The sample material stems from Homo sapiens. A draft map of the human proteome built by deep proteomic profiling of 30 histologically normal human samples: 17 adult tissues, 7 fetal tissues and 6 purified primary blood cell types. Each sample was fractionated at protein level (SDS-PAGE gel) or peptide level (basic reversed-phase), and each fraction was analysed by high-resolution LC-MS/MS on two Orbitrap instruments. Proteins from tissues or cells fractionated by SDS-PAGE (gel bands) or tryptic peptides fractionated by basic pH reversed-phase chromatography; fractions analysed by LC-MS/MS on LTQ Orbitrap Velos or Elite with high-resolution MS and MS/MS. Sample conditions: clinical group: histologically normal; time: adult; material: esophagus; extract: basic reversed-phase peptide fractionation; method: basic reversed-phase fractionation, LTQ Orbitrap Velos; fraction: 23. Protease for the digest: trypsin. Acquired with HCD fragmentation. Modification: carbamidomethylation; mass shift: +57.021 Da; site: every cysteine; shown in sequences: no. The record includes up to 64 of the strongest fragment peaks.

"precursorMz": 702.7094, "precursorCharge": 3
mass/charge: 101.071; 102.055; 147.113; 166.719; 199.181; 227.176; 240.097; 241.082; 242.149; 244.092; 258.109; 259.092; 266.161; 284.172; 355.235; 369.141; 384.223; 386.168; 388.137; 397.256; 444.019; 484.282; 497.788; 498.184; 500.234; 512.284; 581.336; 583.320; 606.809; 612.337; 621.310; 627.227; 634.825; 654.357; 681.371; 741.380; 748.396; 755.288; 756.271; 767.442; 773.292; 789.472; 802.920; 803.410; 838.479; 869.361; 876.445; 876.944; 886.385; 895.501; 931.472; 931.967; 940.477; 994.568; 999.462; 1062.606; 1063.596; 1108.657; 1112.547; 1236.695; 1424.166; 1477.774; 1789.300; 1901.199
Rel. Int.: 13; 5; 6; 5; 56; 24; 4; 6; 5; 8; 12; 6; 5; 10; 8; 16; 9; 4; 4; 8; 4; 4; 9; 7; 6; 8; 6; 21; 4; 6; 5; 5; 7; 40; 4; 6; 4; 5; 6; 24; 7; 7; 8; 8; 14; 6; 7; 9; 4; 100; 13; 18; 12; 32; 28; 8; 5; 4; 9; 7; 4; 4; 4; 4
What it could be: {"LIQEQEQ(+0.98)ELVGALAADLHK": "95%"}
Mods: deamidation on Q7; Calculated mass: 2105.1004 Da; Mass error: +2.8 ppm; Bonds covered: 17 of 18; Source protein: Aldehyde dehydrogenase, dimeric NADP-preferring (ALDH3A1, P30838); Position in protein: 36-54; Taxon: Homo sapiens; Precursor neutral mass: 2105.106 Da; Order taken from the database: none
Peaks accounted for:
147.113: y1 +K
284.172: y2 +H
397.256: y3 +L
512.284: y4 +D
583.320: y5 +A
654.357: y6 +A
767.442: y7 +L
384.223: y7++
838.479: y8 +A
895.501: y9 +G
994.568: y10 +V
497.788: y10++
1236.695: y12 +EL
876.445: y16++
940.477: y17++ +Q
227.176: b2 +LI
355.235: b3 +Q
484.282: b4 +E
612.337: b5 +Q
741.380: b6 +E
999.462: b8 +Q(+0.98)E
1112.547: b9 +L
266.161: y2-H2O
802.920: y15-H2O++
803.410: y15-NH3++
931.472: y17-H2O++
931.967: y17-NH3++
199.181: a2
240.097: internal QE-H2O
241.082: internal EQ(+0.98)-H2O
242.149: internal IQ
258.109: internal QE
259.092: internal EQ(+0.98)
386.168: internal QEQ
388.137: internal EQ(+0.98)E
101.071: immonium Q
102.055: immonium E
876.944: y16++ isotope